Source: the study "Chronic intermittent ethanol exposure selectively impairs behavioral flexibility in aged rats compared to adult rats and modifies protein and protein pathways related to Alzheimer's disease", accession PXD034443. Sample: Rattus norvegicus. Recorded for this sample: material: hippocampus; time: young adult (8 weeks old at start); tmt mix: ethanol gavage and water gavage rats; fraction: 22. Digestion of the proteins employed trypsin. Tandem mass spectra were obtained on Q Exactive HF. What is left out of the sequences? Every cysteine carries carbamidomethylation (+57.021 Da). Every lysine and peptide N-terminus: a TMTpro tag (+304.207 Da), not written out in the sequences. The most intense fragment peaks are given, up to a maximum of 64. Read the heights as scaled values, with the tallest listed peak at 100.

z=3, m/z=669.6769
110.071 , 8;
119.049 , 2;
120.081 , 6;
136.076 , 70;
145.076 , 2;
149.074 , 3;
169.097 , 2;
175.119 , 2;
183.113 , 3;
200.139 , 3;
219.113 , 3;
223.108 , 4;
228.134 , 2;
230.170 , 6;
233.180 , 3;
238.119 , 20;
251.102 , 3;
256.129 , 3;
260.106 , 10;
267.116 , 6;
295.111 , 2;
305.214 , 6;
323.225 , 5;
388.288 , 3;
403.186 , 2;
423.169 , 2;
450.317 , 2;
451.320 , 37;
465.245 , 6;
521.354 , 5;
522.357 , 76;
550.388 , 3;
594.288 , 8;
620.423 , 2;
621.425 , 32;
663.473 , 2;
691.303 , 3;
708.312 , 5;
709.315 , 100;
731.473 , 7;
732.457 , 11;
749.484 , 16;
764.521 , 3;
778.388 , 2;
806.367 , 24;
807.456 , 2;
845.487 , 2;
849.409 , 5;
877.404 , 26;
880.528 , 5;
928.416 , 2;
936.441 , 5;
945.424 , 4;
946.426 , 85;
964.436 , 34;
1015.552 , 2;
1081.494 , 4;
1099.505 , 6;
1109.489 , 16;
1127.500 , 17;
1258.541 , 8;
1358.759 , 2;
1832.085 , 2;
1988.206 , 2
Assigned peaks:
451.320 y1 +K
522.357 y2 +A
621.425 y3 +V
749.484 y4 +Q
880.528 y5 +M
465.245 b1 +C
594.288 b2 +E
709.315 b3 +D
806.367 b4 +P
877.404 b5 +A
964.436 b6 +S
1127.500 b7 +Y
1258.541 b8 +M
731.473 y4-18
732.457 y4-17
691.303 b3-18
946.426 b6-18
1109.489 b7-18
849.409 a5
936.441 a6
1099.505 a7
169.097 internal PA
200.139 internal QV-28
223.108 internal SY-28
228.134 internal QV
238.119 internal PAS-18
251.102 internal SY
256.129 internal PAS
260.106 internal MQ
267.116 internal YM-28
295.111 internal YM
423.169 internal YMQ
136.076 imm. Y
305.214 cleaved tag
Putative IDs:
  CEDPASYMQVAK	very strong
Molecular formula: C74[13C]14H141N17[15N]4O27S2; Theoretical neutral mass: 2006.0098 Da; Matched intensity: 88%; Backbone bonds with an ion: 11 of 11; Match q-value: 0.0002; Protein: Proton-coupled zinc antiporter SLC30A1 (Slc30a1, Q62720); Location: 389-400; Species: Rattus norvegicus; Order taken from the database: none